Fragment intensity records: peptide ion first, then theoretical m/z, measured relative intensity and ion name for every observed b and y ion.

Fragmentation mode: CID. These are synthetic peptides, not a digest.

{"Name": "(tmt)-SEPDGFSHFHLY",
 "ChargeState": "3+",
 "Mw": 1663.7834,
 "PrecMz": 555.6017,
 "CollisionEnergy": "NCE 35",
 "mz_values": [182.081,295.165,358.679,402.195,432.224,446.245,475.730,504.240,543.756,579.293,610.280,617.291,658.325,685.820,715.346,716.352,742.362,803.383,862.414,949.446,950.452,1233.574],
 "intensity_values": [30,70,30,50,30,100,20,360,110,40,90,100,230,999,80,60,190,50,40,20,20,10],
 "assignment": ["y1","y2","y5++","y6++","y3","b2","y7++","y8++","b8++","y4","y10++","b9++","b4","b10++","b5","y5","b11++","y6","b6","b7","y7","b9"]}

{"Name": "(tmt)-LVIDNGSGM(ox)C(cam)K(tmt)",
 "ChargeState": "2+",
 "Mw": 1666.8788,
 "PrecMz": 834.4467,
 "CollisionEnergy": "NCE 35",
 "mz_values": [343.254,442.323,555.407,670.434,784.477,998.460,1113.487,1226.571,1325.639],
 "intensity_values": [182,272,182,999,182,545,182,182,91],
 "assignment": ["b1","b2","b3","b4","b5","y7","y8","y9","y10"]}

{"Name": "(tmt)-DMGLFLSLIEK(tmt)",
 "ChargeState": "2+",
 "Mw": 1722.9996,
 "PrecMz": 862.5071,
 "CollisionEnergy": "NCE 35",
 "mz_values": [345.197,376.276,476.238,505.318,533.259,618.402,646.343,731.486,793.412,818.518,906.496,931.603,993.528,1078.671,1106.612,1191.755,1219.696,1248.776,1348.738,1379.817],
 "intensity_values": [370,589,210,559,470,989,809,639,919,999,769,769,589,819,420,190,420,340,400,300],
 "assignment": ["b1","y1","b2","y2","b3","y3","b4","y4","b5","y5","b6","y6","b7","y7","b8","y8","b9","y9","b10","y10"]}

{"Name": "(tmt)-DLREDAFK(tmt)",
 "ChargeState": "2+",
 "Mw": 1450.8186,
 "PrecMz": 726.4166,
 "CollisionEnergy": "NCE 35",
 "mz_values": [345.197,376.276,554.322,594.381,614.382,709.408,838.451,858.452,1076.557,1107.636],
 "intensity_values": [20,40,999,170,20,60,20,110,10,40],
 "assignment": ["b1","y1","y7++","y3","b3","y4","y5","b5","b7","y7"]}

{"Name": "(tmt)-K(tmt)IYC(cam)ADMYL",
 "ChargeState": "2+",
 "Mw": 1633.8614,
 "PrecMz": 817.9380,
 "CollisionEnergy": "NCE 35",
 "mz_values": [512.307,547.825,587.428,605.339,670.859,700.512,752.391,863.576,1094.643,1209.670,1340.711],
 "intensity_values": [40,30,30,999,529,20,280,20,10,30,20],
 "assignment": ["b4++","b5++","b1","b6++","b7++","b2","b8++","b3","b5","b6","b7"]}

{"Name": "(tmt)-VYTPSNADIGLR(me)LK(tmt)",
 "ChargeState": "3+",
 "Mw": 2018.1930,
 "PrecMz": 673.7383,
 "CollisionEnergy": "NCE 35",
 "mz_values": [329.239,330.242,376.276,386.784,415.295,471.837,489.360,492.302,529.350,564.869,593.350,621.890,659.477,665.406,690.402,713.933,764.456,765.927,772.561,777.434,822.470,829.582,845.988,891.477,942.666,962.514,1077.541,1190.625,1247.647,1360.731,1426.858],
 "intensity_values": [100,30,100,10,20,999,130,90,20,40,190,30,240,40,10,260,150,60,20,20,50,30,470,20,30,20,480,20,20,20,20],
 "assignment": ["b1","y3++","y1","y4++","y5++","y6++","y2","b2","y7++","y8++","b3","y9++","y3","y10++","b4","y11++","y12++","b12++","y4","b5","b13++","y5","y13++","b6","y6","b7","b8","b9","b10","b11","y11"]}

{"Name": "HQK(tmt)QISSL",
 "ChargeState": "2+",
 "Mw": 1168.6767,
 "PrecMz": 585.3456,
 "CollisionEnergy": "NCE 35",
 "mz_values": [219.134,266.125,306.166,376.224,419.250,432.766,476.282,516.816,519.798,547.309,623.383,751.441,864.525,904.567,1032.625],
 "intensity_values": [20,120,20,280,350,999,629,110,509,60,60,60,20,490,120],
 "assignment": ["y2","b2","y3","b4++","y4","b5++","b6++","y7++","b7++","y5","b3","b4","b5","y6","y7"]}

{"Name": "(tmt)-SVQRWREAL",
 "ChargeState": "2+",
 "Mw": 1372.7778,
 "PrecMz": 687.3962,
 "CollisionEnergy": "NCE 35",
 "mz_values": [317.202,350.719,415.735,416.271,443.758,479.764,488.283,521.809,529.299,544.329,586.330,621.849,674.362,700.430,830.463,886.510,958.522,1057.590],
 "intensity_values": [50,40,30,50,10,20,60,749,40,110,669,999,160,110,40,30,20,20],
 "assignment": ["b1","b4++","y6++","b2","b5++","y7++","y4","b6++","y8++","b3","b7++","b8++","y5","b4","y6","b5","y7","y8"]}

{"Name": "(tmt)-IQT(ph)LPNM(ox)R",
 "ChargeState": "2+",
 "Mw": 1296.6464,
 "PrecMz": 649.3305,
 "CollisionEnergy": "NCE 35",
 "mz_values": [322.154,343.254,436.197,471.313,533.250,765.411,827.348,862.464,955.407,976.507,1123.542],
 "intensity_values": [30,230,30,240,999,170,30,20,30,40,50],
 "assignment": ["y2","b1","y3","b2","y4","b4","y6","b5","y7","b6","b7"]}

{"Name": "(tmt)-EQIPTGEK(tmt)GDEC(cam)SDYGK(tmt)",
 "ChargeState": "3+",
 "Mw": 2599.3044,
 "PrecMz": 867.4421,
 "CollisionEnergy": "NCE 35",
 "mz_values": [359.213,376.276,433.297,487.271,596.361,600.355,601.763,671.393,699.903,711.387,757.417,798.419,808.903,821.938,855.477,901.953,945.469,952.459,958.450,984.520,1000.985,1002.983,1057.527,1084.515,1087.493,1113.025,1121.557,1202.520,1259.541,1513.826],
 "intensity_values": [130,50,50,340,579,370,100,110,30,50,849,80,190,190,30,120,30,20,90,110,999,400,150,40,310,100,90,20,60,10],
 "assignment": ["b1","y1","y2","b2","y3","b3","y8++","b8++","b9++","y4","b10++","y5","y10++","b11++","b6","b12++","b13++","y13++","y6","b7","y14++","b14++","y15++","b15++","y7","b16++","y16++","y8","y9","b10"]}

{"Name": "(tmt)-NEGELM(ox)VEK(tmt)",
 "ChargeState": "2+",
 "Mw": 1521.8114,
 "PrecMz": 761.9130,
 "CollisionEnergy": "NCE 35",
 "mz_values": [376.276,473.256,505.318,604.387,659.320,772.404,1050.570,1147.550],
 "intensity_values": [749,500,250,250,999,250,250,250],
 "assignment": ["y1","b2","y2","y3","b4","b5","y7","b8"]}

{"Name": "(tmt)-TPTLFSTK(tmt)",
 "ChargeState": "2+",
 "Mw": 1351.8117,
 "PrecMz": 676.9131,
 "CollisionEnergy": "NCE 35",
 "mz_values": [331.218,376.276,477.323,511.808,529.318,564.355,642.402,711.424,789.471,824.508,876.503,925.556,977.551,1022.608],
 "intensity_values": [360,90,80,40,50,210,100,240,90,80,40,40,30,999],
 "assignment": ["b1","y1","y2","y7++","b3","y3","b4","y4","b5","y5","b6","y6","b7","y7"]}

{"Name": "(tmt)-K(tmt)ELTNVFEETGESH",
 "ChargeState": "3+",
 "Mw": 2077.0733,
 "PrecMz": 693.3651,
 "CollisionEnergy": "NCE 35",
 "mz_values": [243.109,358.739,415.281,429.173,465.805,522.826,530.221,572.361,587.428,645.895,659.263,681.812,710.416,716.471,774.937,788.306,825.461,829.555,853.972,918.493,930.602,935.374,962.009,1034.443,1044.645,1143.714,1148.485,1249.533,1290.782,1419.825],
 "intensity_values": [80,80,40,40,50,240,90,350,20,170,40,220,390,20,579,40,300,20,220,999,20,70,689,10,20,40,10,20,20,10],
 "assignment": ["y2","b2++","b3++","y4","b4++","b5++","y5","b6++","b1","b7++","y6","y12++","b8++","b2","b9++","y7","b10++","b3","b11++","b12++","b4","y8","b13++","y9","b5","b6","y10","y11","b7","b8"]}